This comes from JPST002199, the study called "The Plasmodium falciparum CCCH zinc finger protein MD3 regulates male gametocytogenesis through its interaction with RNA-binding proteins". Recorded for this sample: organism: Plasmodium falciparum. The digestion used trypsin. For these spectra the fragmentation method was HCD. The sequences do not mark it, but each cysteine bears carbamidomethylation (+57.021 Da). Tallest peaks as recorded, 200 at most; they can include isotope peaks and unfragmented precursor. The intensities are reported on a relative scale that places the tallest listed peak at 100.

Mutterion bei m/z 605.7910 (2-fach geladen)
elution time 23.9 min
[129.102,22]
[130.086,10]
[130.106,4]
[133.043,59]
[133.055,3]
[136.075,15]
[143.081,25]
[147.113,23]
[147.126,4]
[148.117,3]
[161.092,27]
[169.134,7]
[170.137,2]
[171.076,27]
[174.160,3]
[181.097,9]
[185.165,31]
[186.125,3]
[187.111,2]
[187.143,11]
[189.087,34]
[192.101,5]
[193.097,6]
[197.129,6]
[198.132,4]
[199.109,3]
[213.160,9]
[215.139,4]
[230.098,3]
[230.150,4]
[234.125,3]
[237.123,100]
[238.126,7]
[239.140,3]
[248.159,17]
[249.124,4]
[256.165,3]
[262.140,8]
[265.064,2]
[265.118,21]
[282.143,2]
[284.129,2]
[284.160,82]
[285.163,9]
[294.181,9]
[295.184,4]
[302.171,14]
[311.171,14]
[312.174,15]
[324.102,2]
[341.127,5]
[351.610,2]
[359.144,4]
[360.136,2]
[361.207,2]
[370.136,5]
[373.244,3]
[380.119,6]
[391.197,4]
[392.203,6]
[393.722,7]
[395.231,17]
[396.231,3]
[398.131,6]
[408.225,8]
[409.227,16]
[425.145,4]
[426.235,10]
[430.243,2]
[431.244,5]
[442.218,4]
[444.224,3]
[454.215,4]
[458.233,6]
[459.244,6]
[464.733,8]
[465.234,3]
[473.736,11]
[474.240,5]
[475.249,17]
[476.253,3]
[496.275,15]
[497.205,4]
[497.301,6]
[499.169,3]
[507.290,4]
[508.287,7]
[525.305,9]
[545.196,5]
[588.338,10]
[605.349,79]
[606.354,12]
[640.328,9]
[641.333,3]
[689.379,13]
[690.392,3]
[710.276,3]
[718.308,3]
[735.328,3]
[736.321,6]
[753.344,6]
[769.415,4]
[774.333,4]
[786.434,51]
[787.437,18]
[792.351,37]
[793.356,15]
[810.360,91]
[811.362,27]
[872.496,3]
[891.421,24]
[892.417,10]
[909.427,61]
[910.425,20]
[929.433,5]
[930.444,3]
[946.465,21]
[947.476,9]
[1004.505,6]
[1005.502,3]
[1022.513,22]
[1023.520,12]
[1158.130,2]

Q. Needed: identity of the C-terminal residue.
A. The residue is lysine (K).

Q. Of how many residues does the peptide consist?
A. Residues: 10.

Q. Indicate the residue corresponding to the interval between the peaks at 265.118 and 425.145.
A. Gap 160.027: cysteine (C) with carbamidomethylation, residue mass 160.031.

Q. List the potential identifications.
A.
1. TYCPTINVDK: 0.99

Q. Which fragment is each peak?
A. y1 147.113, y2 262.140, y3 361.207, y4 475.249, y5 588.338, y6 689.379, y7 786.434, y7++ 393.722, y8 946.465, y8++ 473.736, b2 265.118, b3 425.145, b6 736.321, y1-H2O 129.102, y1-NH3 130.086, y7-NH3 769.415, y8-NH3 929.433, y8-H2O++ 464.733, a2 237.123, internal-PTIN 426.235, internal-PTINV 525.305, internal-PTINVD 640.328, Imm-C(cam) 133.043, Imm-Y 136.075, y1-H2O isotope 130.106, y1 isotope 148.117, a2 isotope 238.126, y8-H2O++ isotope 465.234, y8++ isotope 474.240, y4 isotope 476.253, internal-PTINVD isotope 641.333, y7 isotope 787.437, y8-NH3 isotope 930.444, y8 isotope 947.476